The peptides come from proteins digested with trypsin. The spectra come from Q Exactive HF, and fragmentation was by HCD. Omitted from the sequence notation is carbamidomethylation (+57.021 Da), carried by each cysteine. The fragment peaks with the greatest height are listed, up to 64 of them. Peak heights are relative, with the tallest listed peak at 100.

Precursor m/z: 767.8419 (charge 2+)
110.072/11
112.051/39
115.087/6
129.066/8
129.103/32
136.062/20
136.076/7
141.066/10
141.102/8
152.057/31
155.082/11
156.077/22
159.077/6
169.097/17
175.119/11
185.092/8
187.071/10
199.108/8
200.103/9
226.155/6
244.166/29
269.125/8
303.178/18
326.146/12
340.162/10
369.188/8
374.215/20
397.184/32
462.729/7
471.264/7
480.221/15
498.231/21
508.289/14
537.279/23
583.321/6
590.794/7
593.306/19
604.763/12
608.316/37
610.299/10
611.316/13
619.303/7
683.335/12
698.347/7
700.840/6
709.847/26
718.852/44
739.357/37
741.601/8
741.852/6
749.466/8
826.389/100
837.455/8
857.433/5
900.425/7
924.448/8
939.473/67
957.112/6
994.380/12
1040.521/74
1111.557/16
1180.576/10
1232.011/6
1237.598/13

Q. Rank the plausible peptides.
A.
1. AGAGS[Phospho]ATLSMAYAGAR	0.99

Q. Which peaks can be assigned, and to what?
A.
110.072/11 ?
112.051/39 ?
115.087/6 ?
129.066/8 b2
129.103/32 ?
136.062/20 ?
136.076/7 imm Y
141.066/10 ?
141.102/8 ?
152.057/31 ?
155.082/11 ?
156.077/22 ?
159.077/6 ?
169.097/17 ?
175.119/11 y1
185.092/8 ?
187.071/10 ?
199.108/8 ?
200.103/9 b3
226.155/6 ?
244.166/29 ?
269.125/8 ?
303.178/18 y3
326.146/12 b5-H3PO4
340.162/10 ?
369.188/8 ?
374.215/20 y4
397.184/32 b6-H3PO4
462.729/7 ?
471.264/7 ?
480.221/15 ?
498.231/21 b7-H3PO4
508.289/14 ?
537.279/23 y5
583.321/6 ?
590.794/7 y12-H3PO4++
593.306/19 ?
604.763/12 ?
608.316/37 y6
610.299/10 ?
611.316/13 b8-H3PO4
619.303/7 y13-H3PO4++
683.335/12 y15-H3PO4++
698.347/7 b9-H3PO4
700.840/6 ?
709.847/26 ?
718.852/44 precursor-H3PO4++
739.357/37 y7
741.601/8 ?
741.852/6 ?
749.466/8 ?
826.389/100 y8
837.455/8 ?
857.433/5 ?
900.425/7 b11-H3PO4
924.448/8 ?
939.473/67 y9
957.112/6 ?
994.380/12 ?
1040.521/74 y10
1111.557/16 y11
1180.576/10 y12-H3PO4
1232.011/6 ?
1237.598/13 y13-H3PO4

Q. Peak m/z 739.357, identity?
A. m/z 739.357 is identified as y7, representing the last 7 residues (MAYAGAR), charge 1+.

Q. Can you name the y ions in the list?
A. y1, y3, y4, y5, y6, y7, y8, y9, y10 and y11.